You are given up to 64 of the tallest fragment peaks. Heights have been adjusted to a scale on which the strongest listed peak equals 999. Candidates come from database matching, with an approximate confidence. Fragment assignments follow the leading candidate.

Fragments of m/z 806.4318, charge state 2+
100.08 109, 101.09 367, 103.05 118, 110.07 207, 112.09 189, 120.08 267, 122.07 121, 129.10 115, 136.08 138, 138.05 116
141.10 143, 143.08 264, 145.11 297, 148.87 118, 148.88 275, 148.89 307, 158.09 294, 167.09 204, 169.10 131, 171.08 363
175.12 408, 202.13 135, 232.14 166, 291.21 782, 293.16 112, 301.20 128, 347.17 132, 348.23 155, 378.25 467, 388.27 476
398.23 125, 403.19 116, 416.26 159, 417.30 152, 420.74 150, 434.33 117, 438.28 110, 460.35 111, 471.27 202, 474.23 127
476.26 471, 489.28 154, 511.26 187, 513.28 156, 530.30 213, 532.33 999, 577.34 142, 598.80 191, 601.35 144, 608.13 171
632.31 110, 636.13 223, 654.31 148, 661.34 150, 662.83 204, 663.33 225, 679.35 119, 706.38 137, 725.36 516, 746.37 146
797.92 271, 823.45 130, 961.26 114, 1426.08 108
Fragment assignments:
  175.12 y(1)
  416.26 y(3)
  530.30 y(4)
  661.34 y(5)
  417.30 b(1)
  532.33 b(2)
  823.45 b(5)
  476.26 b(6)²⁺
  598.80 b(8)²⁺
  662.83 b(9)²⁺
  158.09 y(1)-NH3
  513.28 y(4)-NH3
  601.35 b(3)-H2O
  654.31 b(9)-NH3²⁺
  797.92 precursor-NH3²⁺
  112.09 immonium R-NH3
  120.08 immonium F
  145.11 intact tag
  663.33 b(9)²⁺ M+1
Best candidate: [iTRAQ4plex]-K[iTRAQ4plex]DSGFQMNQLR (99%)
Chemical formula: C63[13C]6H114N20[15N]2O20S | Calculated monoisotopic mass: 1610.8442 Da | Share of listed intensity explained: 36% | Cleavages seen: 8 of 10 | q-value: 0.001 | Taxon: Homo sapiens | Measured neutral mass: 1610.849 Da | Order taken from the database: S3-F5

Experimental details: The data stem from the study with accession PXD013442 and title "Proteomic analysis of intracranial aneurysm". In terms of species, the sample is from Homo sapiens. The proteins were cleaved with trypsin. For these measurements the instrument was LTQ Orbitrap and fragmentation was done by HCD.